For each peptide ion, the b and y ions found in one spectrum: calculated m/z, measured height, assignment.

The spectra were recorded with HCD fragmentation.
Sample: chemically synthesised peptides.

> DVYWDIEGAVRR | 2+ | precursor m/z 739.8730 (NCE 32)
175.119 91 y1+
215.103 43 b2+
378.166 17 b3+
400.741 100 y7++
458.254 13 y8++
551.294 34 y9++
558.347 30 y5+
564.245 14 b4+
632.825 54 y10++
682.359 69 y11++
687.390 20 y6+

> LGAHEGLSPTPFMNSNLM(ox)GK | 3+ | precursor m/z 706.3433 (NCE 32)
147.113 9 y1+
171.113 22 b2+
204.134 31 y2+
242.150 2 b3+
351.170 18 y3+
379.209 16 b4+
383.198 5 b8++
431.725 20 b9++
455.710 3 y8++
464.254 10 y4+
482.248 8 b10++
508.251 30 b5+
529.244 3 y9++
530.775 4 b11++
565.273 24 b6+
577.770 69 y10++
604.309 4 b12++
665.329 23 y6+
678.357 46 b7+
765.389 100 b8+
779.372 43 y7+
805.389 2 y15++
862.442 4 b9+
910.412 53 y8+
938.440 3 y17++
963.489 46 b10+
1057.480 23 y9+
1154.533 41 y10+
1207.611 6 b12+

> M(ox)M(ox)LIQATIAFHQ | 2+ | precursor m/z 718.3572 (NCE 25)
147.076 6 y1+
284.135 33 y2+
295.078 72 b2+
408.162 77 b3+
431.204 19 y3+
458.238 2 y8++
502.241 46 y4+
514.780 1 y9++
521.246 63 b4+
615.325 17 y5+
644.840 3 y11++
645.323 21 b11++
649.305 20 b5+
716.373 38 y6+
720.342 15 b6+
787.410 61 y7+
821.390 6 b7+
915.468 100 y8+
934.474 7 b8+
1005.511 6 b9+
1028.552 69 y9+
1141.636 46 y10+
1152.579 4 b10+
1288.672 2 y11+
1289.638 3 b11+

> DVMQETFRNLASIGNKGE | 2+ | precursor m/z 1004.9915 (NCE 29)
148.060 21 y1+
215.103 25 b2+
333.177 54 y3+
346.143 10 b3+
447.220 14 y4+
474.202 14 b4+
504.241 100 y5+
561.256 11 b9++
603.244 11 b5+
617.325 32 y6+
696.832 13 b12++
704.357 58 y7+
775.394 51 y8+
832.424 20 y15++
897.944 42 y16++
931.465 59 b17++
947.478 40 y17++
1007.461 20 b8+
1121.504 20 b9+
1234.589 31 b10+
1305.626 52 b11+
1392.658 18 b12+
1505.742 23 b13+

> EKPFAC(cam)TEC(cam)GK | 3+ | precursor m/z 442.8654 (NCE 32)
147.113 14 y1+
182.586 1 y3++
204.134 33 y2+
258.145 8 b2+
297.631 4 y5++
364.165 100 y3+
377.647 10 y6++
502.266 7 b4+
535.226 5 y9++
594.255 99 y5+
599.273 4 y10++
733.334 1 b6+
754.286 24 y6+
825.323 9 y7+
972.391 4 y8+
1069.444 1 y9+

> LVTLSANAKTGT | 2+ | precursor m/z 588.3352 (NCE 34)
120.066 9 y1+
177.087 4 y2+
213.160 100 b2+
278.135 3 y3+
314.207 48 b3+
375.193 1 y8++
406.230 40 y4+
427.292 2 b4+
431.735 2 y9++
477.267 23 y5+
482.259 1 y10++
514.324 2 b5+
591.310 25 y6+
662.347 25 y7+
749.379 74 y8+
770.441 3 b8+
862.463 19 y9+
963.511 43 y10+
999.583 1 b10+
1062.579 4 y11+

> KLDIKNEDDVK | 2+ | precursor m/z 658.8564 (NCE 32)
147.113 59 y1+
242.186 13 b2+
246.181 100 y2+
357.213 27 b3+
361.208 18 y3+
424.211 4 y7++
470.297 15 b4+
476.235 11 y4+
478.756 4 b8++
480.753 9 y8++
536.269 19 b9++
538.267 18 y9++
585.804 6 b10++
594.809 20 y10++
598.392 12 b5+
605.278 7 y5+
712.435 1 b6+
719.321 32 y6+
841.478 6 b7+
847.416 38 y7+
956.505 11 b8+
960.500 27 y8+
1071.532 53 b9+
1075.527 50 y9+
1170.600 22 b10+
1188.611 19 y10+

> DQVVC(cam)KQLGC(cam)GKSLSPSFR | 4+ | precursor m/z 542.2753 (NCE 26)
175.119 7 y1+
244.093 43 b2+
253.640 7 y4++
297.156 4 y5++
343.161 11 b3+
409.219 2 y3+
442.230 2 b4+
506.272 12 y4+
522.280 9 y14+++
569.787 5 y10++
575.624 26 y15+++
593.304 4 y5+
598.298 30 y11++
608.647 65 y16+++
641.669 100 y17+++
654.840 13 y12++
706.388 3 y6+
718.869 4 y13++
782.917 4 y14++
793.420 5 y7+
858.414 3 b7+
862.932 3 y15++

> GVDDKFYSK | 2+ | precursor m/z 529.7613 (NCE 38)
147.113 60 y1+
157.097 77 b2+
234.145 100 y2+
272.124 17 b3+
336.689 7 y5++
387.151 10 b4+
394.203 20 y6++
397.208 88 y3+
451.716 19 y7++
456.709 1 b8++
501.251 6 y8++
515.246 6 b5+
544.277 79 y4+
662.314 21 b6+
672.372 37 y5+
787.398 27 y6+
825.378 5 b7+
902.425 63 y7+
912.410 2 b8+